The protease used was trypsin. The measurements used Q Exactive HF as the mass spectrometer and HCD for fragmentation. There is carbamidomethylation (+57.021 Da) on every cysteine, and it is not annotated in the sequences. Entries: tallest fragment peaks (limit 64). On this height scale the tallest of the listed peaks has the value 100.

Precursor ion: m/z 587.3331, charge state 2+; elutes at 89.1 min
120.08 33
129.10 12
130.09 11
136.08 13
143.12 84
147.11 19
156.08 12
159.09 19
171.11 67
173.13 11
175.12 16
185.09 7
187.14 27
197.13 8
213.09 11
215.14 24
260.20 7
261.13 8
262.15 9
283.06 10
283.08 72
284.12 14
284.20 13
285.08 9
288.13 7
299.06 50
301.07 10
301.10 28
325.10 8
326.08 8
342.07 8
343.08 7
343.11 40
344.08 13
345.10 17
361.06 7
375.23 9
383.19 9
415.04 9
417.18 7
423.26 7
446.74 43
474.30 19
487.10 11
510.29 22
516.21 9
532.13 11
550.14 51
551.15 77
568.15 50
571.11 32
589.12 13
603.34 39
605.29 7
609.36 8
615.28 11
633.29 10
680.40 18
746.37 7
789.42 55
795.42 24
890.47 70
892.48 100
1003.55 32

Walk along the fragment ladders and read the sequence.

Precursor record: m/z 587.3331 | charge 2+ | neutral mass 1172.652 Da.

The y series goes from the C-terminus, and its starting value is water plus a proton (19.018):
y1 175.12: +156.10 = R
y2 262.15: +87.03 = S
y3 375.23: +113.08 = L/I
y4 474.30: +99.07 = V
y5 603.34: +129.04 = E
y6 789.42: +186.08 = W
y7 890.47: +101.05 = T
y8 1003.55: +113.08 = L/I
Subtracting the last y ion from MH+: 170.11 = a gap, perhaps A + V, or G + L/I

b ladder, read from the N-terminal end, beginning with a proton (1.007):
b2 171.11: +170.10 = a gap, perhaps A + V, or G + L/I
b3 284.20: +113.09 = L/I

So far the sequence reads [170.10]LTWEVLSR, with masses in place of the unread parts. I and L are not distinguished.

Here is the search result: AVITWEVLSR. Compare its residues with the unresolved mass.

170.10: AV, 170.106 by calculation
Its calculated mass is 1172.655 Da, and the precursor gives 1172.652.

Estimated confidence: 99%
Assigned peaks: a2 143.12; y7 890.47; b2 171.11; y6 789.42; y5 603.34; y8 1003.55; imm. W 159.09; y4 474.30; y1 175.12; b3 284.20; y2 262.15; y3 375.23; int. TWE 417.18